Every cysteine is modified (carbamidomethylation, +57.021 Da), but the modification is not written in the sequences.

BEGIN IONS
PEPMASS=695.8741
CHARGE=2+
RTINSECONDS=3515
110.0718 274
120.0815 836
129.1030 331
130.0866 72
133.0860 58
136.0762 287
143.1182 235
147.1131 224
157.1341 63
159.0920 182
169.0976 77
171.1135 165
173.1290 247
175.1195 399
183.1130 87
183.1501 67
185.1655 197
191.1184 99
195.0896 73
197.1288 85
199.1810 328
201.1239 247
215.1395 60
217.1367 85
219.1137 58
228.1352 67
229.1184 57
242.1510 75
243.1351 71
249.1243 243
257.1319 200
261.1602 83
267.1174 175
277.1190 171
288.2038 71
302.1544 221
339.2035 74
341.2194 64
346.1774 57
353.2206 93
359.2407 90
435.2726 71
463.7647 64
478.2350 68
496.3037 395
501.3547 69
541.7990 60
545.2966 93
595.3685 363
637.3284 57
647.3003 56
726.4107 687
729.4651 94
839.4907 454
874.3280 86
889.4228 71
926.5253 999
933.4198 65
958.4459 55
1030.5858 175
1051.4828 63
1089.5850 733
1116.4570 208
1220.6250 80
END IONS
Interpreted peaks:
110.0718: Imm-H
136.0762: Imm-Y
143.1182: a2
171.1135: b2
173.1290: int. SI-28
175.1195: y1
183.1130: int. SI-18
201.1239: int. SI
288.2038: y2
302.1544: b3
359.2407: y3
463.7647: y8^2
496.3037: y4
545.2966: y9^2
595.3685: y5
726.4107: y6
839.4907: y7
926.5253: y8
1089.5850: y9
1220.6250: y10
Peptide candidates:
1) GLMYSIMVHALR: almost certain, 99%
Chemical formula: C62H103N17O15S2; Monoisotopic mass: 1389.7261 Da; Precursor error: +5.4 ppm; Share of listed intensity explained: 53%; Cleavages seen: 10 of 11; Taxon: Homo sapiens; Measured neutral mass: 1389.734 Da

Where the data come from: Taxonomy: Homo sapiens. Fragmentation = HCD.